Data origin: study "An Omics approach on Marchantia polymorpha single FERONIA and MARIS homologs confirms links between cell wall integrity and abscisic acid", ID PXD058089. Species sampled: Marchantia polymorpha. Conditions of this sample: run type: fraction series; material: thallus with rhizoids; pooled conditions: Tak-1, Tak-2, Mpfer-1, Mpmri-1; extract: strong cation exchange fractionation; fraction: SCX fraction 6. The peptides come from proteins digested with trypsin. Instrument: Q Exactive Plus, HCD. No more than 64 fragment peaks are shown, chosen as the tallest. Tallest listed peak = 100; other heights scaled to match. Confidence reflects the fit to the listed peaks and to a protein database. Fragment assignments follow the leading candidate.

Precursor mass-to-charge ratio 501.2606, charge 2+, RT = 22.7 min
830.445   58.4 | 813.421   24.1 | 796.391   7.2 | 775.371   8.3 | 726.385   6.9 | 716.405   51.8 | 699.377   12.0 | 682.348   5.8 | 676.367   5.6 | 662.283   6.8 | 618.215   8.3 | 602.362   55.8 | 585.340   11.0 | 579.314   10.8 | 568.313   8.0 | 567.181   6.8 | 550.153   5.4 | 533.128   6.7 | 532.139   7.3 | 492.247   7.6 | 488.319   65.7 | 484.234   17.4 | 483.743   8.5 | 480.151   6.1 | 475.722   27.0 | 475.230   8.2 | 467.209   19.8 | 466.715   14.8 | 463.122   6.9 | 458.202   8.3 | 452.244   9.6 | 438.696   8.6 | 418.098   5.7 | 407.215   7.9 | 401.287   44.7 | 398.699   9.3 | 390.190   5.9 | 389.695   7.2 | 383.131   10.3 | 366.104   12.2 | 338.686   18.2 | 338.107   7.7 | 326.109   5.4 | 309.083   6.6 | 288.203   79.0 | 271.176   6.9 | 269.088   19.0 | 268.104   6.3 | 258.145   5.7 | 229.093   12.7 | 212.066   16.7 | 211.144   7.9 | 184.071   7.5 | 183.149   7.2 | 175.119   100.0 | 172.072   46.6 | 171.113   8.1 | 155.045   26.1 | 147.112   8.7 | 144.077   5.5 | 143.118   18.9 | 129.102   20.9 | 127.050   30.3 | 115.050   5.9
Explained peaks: 175.119 is y1 +R, 288.203 is y2 +L, 401.287 is y3 +L, 488.319 is y4 +S, 602.362 is y5 +N, 716.405 is y6 +N, 830.445 is y7 +N, 172.072 is b2 +GN, 271.176 is y2-NH3, 585.340 is y5-NH3, 699.377 is y6-NH3, 813.421 is y7-NH3, 407.215 is y7-NH3++, 155.045 is b2-NH3, 268.104 is b3-H2O, 269.088 is b3-NH3, 383.131 is b4-NH3, 144.077 is a2, 229.093 is int NN
Suggested sequence: GNNNNSLLR
Confidence in the match: high
Chemical formula: C39H68N16O15 | Error: +1.6 ppm | Intensity explained: 59% | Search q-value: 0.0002 | Stretches of unproven order: G1-N2